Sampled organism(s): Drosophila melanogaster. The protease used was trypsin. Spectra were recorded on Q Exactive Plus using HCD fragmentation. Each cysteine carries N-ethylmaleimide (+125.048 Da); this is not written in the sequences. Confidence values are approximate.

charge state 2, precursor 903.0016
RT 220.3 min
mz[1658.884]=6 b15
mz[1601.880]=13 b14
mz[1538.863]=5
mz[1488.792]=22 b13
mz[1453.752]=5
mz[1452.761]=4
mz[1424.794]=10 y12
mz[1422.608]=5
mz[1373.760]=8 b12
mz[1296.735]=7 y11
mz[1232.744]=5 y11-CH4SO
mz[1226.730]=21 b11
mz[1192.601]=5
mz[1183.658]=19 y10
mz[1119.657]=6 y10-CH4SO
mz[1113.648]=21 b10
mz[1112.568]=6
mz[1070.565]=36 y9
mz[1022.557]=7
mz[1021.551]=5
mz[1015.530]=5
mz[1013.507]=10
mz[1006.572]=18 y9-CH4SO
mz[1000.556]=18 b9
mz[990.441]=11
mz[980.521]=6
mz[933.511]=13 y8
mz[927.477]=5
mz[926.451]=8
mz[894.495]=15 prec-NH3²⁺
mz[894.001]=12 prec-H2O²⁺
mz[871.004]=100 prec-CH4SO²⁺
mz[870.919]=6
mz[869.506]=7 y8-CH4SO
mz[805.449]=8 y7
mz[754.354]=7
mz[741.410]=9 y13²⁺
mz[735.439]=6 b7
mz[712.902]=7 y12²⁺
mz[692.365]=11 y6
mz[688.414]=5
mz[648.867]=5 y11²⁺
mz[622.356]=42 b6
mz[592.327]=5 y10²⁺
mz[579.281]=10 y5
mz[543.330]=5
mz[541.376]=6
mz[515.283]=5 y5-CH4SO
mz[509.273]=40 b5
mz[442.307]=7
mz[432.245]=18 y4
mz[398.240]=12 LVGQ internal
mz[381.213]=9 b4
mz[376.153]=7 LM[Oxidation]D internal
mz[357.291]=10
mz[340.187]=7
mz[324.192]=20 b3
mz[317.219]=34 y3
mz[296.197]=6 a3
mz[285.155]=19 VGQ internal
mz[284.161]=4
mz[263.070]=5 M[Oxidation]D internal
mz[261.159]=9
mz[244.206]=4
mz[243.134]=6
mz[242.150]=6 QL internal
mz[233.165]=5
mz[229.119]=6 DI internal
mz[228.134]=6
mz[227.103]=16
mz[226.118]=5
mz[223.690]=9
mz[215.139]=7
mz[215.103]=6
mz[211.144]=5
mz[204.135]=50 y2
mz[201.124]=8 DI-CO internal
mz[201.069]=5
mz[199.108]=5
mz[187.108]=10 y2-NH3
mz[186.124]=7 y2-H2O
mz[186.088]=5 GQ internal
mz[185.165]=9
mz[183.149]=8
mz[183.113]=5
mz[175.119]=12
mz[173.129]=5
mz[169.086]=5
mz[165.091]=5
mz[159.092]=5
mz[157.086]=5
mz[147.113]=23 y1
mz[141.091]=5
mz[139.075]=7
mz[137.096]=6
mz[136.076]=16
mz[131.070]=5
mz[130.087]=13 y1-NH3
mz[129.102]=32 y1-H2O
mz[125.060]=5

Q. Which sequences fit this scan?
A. [Gln->pyro-Glu]-QLVGQLIHQLLM[Oxidation]DIGK
Probability correct: 0.99
Other candidates: n/a